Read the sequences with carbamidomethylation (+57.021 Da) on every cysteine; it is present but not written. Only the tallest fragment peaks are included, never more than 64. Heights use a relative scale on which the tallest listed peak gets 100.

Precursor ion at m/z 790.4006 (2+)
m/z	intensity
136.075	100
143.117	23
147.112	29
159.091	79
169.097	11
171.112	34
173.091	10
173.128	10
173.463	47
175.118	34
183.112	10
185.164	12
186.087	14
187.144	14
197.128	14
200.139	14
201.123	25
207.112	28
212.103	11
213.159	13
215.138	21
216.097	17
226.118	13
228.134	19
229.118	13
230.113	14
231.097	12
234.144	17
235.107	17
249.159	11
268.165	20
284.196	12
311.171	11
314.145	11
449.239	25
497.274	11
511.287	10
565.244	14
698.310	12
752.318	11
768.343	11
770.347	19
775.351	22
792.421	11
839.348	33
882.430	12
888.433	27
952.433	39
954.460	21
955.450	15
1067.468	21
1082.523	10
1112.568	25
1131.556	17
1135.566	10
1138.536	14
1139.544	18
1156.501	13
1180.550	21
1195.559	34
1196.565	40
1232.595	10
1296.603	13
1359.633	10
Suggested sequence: VALTGSVLSNNAM(ox)MR [weak, 50%]; alternatively VALTGSVLSNNAMM(ox)R [weak, 45%]
What each peak is (first sequence):
136.075	100	?
143.117	23	a2
147.112	29	?
159.091	79	?
169.097	11	?
171.112	34	b2
173.091	10	?
173.128	10	?
173.463	47	?
175.118	34	y1
183.112	10	?
185.164	12	?
186.087	14	?
187.144	14	?
197.128	14	?
200.139	14	?
201.123	25	?
207.112	28	?
212.103	11	?
213.159	13	?
215.138	21	?
216.097	17	?
226.118	13	?
228.134	19	?
229.118	13	?
230.113	14	?
231.097	12	?
234.144	17	?
235.107	17	?
249.159	11	?
268.165	20	?
284.196	12	b3
311.171	11	?
314.145	11	?
449.239	25	?
497.274	11	?
511.287	10	b6-H2O
565.244	14	?
698.310	12	?
752.318	11	y6
768.343	11	?
770.347	19	?
775.351	22	y7-CH4SO
792.421	11	?
839.348	33	y7
882.430	12	?
888.433	27	y8-CH4SO
952.433	39	y8
954.460	21	?
955.450	15	?
1067.468	21	?
1082.523	10	?
1112.568	25	?
1131.556	17	y11-CH4SO
1135.566	10	?
1138.536	14	y10
1139.544	18	y10 13C
1156.501	13	?
1180.550	21	?
1195.559	34	y11
1196.565	40	y11 13C
1232.595	10	?
1296.603	13	y12
1359.633	10	?

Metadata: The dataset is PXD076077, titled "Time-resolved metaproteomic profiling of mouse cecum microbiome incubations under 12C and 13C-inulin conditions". Cleavage enzyme: trypsin. Instrument: Orbitrap Fusion (fragmentation by HCD).